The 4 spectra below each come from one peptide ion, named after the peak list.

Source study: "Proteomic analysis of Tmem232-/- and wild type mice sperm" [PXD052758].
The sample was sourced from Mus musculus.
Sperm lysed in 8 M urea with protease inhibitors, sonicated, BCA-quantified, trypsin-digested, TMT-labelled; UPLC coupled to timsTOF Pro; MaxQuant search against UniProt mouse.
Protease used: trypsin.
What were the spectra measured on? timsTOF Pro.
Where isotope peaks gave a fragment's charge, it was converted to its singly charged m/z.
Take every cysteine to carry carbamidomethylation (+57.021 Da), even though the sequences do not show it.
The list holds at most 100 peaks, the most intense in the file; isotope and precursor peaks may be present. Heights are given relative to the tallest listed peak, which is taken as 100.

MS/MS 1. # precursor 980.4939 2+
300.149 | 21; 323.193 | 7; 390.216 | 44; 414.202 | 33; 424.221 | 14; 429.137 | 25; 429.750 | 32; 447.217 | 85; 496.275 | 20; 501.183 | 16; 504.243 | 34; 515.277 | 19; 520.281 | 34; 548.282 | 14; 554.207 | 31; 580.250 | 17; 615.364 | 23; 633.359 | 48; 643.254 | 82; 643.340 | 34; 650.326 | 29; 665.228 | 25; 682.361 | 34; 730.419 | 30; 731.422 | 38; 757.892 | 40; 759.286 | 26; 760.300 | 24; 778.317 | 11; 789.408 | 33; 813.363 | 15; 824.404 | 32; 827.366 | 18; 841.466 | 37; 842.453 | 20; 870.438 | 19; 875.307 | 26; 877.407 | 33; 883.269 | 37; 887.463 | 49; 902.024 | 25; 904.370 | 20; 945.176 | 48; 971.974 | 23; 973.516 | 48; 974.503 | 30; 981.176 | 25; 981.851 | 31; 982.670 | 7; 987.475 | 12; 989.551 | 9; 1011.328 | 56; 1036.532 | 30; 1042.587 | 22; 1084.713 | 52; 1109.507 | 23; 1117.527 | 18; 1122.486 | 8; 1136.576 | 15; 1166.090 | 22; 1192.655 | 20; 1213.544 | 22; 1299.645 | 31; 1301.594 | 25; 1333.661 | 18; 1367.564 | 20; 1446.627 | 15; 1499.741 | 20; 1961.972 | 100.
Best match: DAIFTLYYDQLGYIHK
Probability correct: 90%
Ion assignments: 730.42 -> y6; 973.52 -> y8; 1136.58 -> y9; 1299.65 -> y10; 650.33 -> y10²⁺; 887.46 -> y14²⁺; 447.22 -> b4; 548.28 -> b5; 824.40 -> b7; 987.48 -> b8; 841.47 -> y7-NH3; 643.34 -> b6-H2O; 1213.54 -> b10-NH3; 971.97 -> prec-NH3²⁺; 414.20 -> internal DQLG

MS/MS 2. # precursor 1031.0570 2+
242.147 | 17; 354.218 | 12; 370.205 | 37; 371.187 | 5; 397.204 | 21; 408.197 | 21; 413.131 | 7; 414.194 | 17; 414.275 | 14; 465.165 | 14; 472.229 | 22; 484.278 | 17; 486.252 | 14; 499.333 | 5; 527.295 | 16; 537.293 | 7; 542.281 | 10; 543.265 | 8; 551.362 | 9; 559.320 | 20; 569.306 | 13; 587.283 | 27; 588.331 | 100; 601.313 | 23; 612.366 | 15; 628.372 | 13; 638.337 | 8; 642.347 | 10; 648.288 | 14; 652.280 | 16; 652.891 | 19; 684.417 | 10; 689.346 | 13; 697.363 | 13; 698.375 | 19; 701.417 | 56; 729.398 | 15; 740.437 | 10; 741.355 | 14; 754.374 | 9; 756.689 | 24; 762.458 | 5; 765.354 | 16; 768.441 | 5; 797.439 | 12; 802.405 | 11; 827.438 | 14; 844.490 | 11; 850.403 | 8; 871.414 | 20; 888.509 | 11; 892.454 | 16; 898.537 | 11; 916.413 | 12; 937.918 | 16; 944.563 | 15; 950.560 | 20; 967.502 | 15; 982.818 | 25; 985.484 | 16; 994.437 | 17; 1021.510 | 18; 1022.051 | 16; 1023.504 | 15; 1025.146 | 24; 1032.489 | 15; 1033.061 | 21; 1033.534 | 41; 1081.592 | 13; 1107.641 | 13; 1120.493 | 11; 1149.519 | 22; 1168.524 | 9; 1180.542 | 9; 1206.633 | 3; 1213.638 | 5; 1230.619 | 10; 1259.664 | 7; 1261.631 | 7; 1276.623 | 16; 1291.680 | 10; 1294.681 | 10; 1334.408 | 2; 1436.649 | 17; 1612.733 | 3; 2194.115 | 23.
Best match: WVLQQLSQETFLPSSVAK
Probability correct: 90%
Ion assignments: 588.33 -> y6; 701.42 -> y7; 1206.63 -> y11; 527.30 -> b4; 768.44 -> b6; 1213.64 -> b10; 1276.62 -> y12-NH3; 638.34 -> b5-NH3; 1022.05 -> prec-H2O²⁺

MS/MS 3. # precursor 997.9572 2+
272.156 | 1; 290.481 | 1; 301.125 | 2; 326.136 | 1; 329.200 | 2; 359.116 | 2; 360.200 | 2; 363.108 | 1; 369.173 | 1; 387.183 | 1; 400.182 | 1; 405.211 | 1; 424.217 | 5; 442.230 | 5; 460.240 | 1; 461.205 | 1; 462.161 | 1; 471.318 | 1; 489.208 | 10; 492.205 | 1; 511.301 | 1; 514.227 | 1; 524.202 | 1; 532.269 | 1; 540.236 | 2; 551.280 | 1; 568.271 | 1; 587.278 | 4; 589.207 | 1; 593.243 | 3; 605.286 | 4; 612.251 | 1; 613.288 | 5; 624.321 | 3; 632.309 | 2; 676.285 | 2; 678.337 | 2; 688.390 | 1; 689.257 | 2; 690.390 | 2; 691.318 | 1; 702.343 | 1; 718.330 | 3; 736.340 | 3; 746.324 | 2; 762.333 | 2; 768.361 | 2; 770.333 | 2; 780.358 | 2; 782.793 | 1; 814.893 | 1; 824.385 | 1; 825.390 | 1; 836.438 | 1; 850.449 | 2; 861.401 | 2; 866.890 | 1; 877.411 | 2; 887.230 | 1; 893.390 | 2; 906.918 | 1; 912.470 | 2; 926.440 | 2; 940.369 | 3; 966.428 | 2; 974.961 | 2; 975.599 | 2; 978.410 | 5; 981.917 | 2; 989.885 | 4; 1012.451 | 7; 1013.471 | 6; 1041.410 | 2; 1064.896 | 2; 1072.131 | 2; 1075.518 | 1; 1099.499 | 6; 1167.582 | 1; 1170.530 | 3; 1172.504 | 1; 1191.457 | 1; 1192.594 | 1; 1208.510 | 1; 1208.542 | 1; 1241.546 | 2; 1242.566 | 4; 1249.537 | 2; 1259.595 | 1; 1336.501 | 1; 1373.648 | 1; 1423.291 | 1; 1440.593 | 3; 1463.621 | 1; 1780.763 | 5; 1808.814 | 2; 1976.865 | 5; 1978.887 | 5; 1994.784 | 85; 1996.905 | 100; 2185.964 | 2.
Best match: TIGSTYMAASGLNDSTYDK
Probability correct: 90%
Ion assignments: 613.29 -> y5; 1012.45 -> y9; 1099.50 -> y10; 1170.53 -> y11; 1241.55 -> y12; 1780.76 -> y17; 272.16 -> b3; 460.24 -> b5; 825.39 -> b8; 442.23 -> b5-H2O; 605.29 -> b6-H2O; 736.34 -> b7-H2O

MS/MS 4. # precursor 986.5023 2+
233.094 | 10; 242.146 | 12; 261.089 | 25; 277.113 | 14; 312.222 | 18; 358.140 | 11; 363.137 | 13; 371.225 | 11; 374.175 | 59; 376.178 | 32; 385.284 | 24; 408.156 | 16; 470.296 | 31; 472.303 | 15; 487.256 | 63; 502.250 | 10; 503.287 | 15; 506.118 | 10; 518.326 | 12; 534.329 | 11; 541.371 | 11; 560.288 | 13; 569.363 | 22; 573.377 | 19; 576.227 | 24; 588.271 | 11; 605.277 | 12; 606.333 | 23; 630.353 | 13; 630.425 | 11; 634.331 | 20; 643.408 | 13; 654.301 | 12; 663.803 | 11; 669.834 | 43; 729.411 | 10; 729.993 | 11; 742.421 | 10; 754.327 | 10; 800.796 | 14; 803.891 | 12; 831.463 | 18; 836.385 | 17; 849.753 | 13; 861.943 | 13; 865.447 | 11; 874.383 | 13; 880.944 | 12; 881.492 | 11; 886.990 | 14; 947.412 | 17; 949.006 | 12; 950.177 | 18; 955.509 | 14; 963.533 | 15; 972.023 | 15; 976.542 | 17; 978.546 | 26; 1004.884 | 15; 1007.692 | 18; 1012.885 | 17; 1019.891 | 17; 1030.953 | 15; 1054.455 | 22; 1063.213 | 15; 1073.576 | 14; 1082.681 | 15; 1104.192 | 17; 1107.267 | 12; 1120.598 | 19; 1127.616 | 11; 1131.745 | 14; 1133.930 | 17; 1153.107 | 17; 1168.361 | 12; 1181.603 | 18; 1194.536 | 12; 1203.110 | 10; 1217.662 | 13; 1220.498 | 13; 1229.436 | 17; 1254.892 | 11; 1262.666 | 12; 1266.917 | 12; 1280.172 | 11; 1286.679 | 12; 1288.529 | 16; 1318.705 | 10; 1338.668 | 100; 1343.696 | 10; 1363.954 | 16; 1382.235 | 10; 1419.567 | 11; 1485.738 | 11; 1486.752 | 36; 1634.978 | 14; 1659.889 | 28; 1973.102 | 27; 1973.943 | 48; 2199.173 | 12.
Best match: EMLLFPYDDFQTAILR
Probability correct: 90%
Ion assignments: 573.38 -> y5; 963.53 -> y8; 1338.67 -> y11; 669.83 -> y11²⁺; 1485.74 -> y12; 261.09 -> b2; 374.18 -> b3; 487.26 -> b4; 634.33 -> b5; 831.46 -> y7-NH3; 233.09 -> a2; 606.33 -> a5